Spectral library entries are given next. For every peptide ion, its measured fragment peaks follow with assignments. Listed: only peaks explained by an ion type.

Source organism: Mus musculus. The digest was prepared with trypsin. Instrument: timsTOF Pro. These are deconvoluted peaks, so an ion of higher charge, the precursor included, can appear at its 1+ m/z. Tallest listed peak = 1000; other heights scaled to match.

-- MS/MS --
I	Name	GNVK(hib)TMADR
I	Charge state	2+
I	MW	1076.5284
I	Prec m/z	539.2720
m/z, intensidad, asignación
271.141, 46, b3
361.182, 81, y3
404.206, 33, y6^2+
453.739, 86, y7^2+
457.278, 96, a4
467.262, 16, b4-18
468.249, 73, b4-17
485.272, 133, b4
492.224, 323, y4
510.759, 74, y8^2+
569.293, 62, b5-17
575.256, 36, y5-18
586.317, 99, b5
593.271, 1000, y5
699.352, 21, b6-18
717.365, 17, b6
789.389, 142, y6-18
807.402, 918, y6
888.459, 60, y7-18
903.430, 14, b8
906.471, 244, y7
1077.537, 941, parent
Confidence in the match: 90%

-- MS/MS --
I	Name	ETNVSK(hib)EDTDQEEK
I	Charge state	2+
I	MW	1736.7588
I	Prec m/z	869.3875
m/z, intensidad, asignación
345.139, 22, b3
405.193, 13, y3
426.200, 27, b4-18
513.234, 25, b5-18
531.244, 41, b5
727.363, 21, b6-18
728.346, 17, b6-17
745.369, 33, b6
749.330, 24, y6
864.360, 48, y7
874.413, 36, b7
993.399, 95, y8
1276.540, 12, y10-18
1294.559, 166, y10
1507.672, 49, y12
1608.730, 11, y13
1737.767, 1000, parent
Confidence in the match: 90%

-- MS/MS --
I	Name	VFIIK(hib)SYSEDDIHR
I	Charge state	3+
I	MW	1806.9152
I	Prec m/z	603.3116
m/z, intensidad, asignación
219.149, 15, a2
247.147, 34, b2
312.183, 23, y2
360.231, 21, b3
374.243, 26, FII internal
425.264, 15, y3
441.308, 46, IIK(hib) internal
509.225, 15, y8-17^2+
540.294, 19, y4
655.312, 24, y5
687.441, 13, b5
756.463, 17, b6-18
784.358, 58, y6
871.389, 96, y7
1034.449, 33, y8
1121.488, 185, y9
1318.613, 37, y10-17
1335.623, 361, y10
1430.685, 60, y11-18
1448.704, 348, y11
1543.769, 96, y12-18
1561.781, 1000, y12
1708.854, 311, y13
1807.926, 997, parent
Confidence in the match: 90%

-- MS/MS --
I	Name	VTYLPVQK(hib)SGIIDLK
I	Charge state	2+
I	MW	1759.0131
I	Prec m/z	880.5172
m/z, intensidad, asignación
260.195, 22, y2
346.175, 210, b3-18
364.186, 137, b3
375.223, 75, y3
378.202, 29, TYL internal
449.275, 164, a4
477.272, 282, b4
488.308, 46, y4
574.324, 14, b5
626.348, 12, PVQK(hib)S internal
673.392, 36, b6
745.445, 103, y7
801.455, 20, b7
959.579, 79, y8
1087.639, 65, y9
1186.705, 50, y10
1283.757, 1000, y11
1396.844, 220, y12
1559.907, 188, y13
1760.020, 941, parent
Confidence in the match: 90%